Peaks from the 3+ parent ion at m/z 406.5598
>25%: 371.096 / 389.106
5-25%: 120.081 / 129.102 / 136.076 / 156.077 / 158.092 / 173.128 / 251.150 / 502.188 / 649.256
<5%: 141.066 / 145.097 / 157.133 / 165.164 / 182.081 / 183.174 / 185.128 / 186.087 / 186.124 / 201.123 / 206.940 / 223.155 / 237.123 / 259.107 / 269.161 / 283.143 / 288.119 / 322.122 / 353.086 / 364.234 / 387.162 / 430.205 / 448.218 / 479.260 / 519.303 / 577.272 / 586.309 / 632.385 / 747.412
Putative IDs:
1. NAIATDIIHLH [fairly high]
Modifications: none | Elemental formula: C54H88N16O16 | Calculated mass: 1216.6564 Da | Matched intensity: 12% | Backbone bonds with an ion: 6 of 10 | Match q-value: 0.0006 | Taxon: Homo sapiens | Cleavage: one end was not made by the enzyme | Residues whose order the peaks leave open: N1-A2, I3-T5, I8-H9
Ions assigned: y1 (156.077), a2 (158.092), b2 (186.087), y2-H2O (251.150), y2 (269.161), y4 (519.303), y5 (632.385), y6 (747.412)

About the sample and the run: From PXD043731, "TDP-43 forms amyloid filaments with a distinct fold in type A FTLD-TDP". The sample material stems from Homo sapiens. The study determines cryo-EM structures of assembled TDP-43 filaments from prefrontal cortex of individuals with type A FTLD-TDP. Mass spectrometry of the sarkosyl-insoluble, pronase-treated filament fraction was used to identify post-translational modifications of assembled TDP-43. The two runs are STAGE-tip fractions of chymotryptic digests; there is no control group. The digesting enzyme was chymotrypsin. Fragmentation was carried out by HCD, with Orbitrap Eclipse as the instrument.